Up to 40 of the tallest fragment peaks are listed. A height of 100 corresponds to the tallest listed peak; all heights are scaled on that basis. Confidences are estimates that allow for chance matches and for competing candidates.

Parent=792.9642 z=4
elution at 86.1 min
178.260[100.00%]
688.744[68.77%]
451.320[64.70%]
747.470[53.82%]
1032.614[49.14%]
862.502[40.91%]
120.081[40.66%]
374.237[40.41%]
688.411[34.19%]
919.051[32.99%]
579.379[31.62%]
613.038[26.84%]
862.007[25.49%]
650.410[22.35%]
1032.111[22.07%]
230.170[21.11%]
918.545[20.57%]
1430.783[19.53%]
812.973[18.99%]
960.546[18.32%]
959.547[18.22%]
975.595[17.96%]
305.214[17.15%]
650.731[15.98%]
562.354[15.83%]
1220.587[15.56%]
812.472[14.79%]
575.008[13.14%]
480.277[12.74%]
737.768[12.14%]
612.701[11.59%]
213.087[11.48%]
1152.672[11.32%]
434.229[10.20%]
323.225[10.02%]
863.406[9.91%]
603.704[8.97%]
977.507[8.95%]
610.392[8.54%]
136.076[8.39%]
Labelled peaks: y1 = 451.32; y2 = 579.38; y3 = 650.41; y4 = 747.47; y4(2+) = 374.24; y5 = 862.50; y6 = 959.55; y6(2+) = 480.28; b8(2+) = 812.47; b9(2+) = 862.01; b9(3+) = 575.01; b10(2+) = 918.55; b10(3+) = 612.70; b12(2+) = 1032.11; b12(3+) = 688.41; y2-NH3 = 562.35; internal PD = 213.09; imm(F) = 120.08; cleaved tag = 305.21; b12(3+) isotope = 688.74; b8(2+) isotope = 812.97; b10(2+) isotope = 919.05; y6 isotope = 960.55; b12(2+) isotope = 1032.61
Interpretation: (+304.21)-EIRDK(+304.21)FPEVIINFPDPAQK(+304.21) (prob. 99%)
PTMs: a TMTpro tag on the N-terminus, a TMTpro tag on K5 and a TMTpro tag on K19
Chemical formula: C128[13C]21H237N29[15N]6O39
Calculated monoisotopic mass: 3167.8165 Da
Precursor error: +3.5 ppm
Bonds covered: 10 of 18
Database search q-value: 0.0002
Taxon: Mus musculus

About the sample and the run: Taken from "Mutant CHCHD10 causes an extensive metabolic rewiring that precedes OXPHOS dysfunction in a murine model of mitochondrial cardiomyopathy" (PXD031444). Taxonomy: Mus musculus. The sample: material: heart. Cleavage enzyme: trypsin. Acquired on Orbitrap Fusion Lumos with HCD.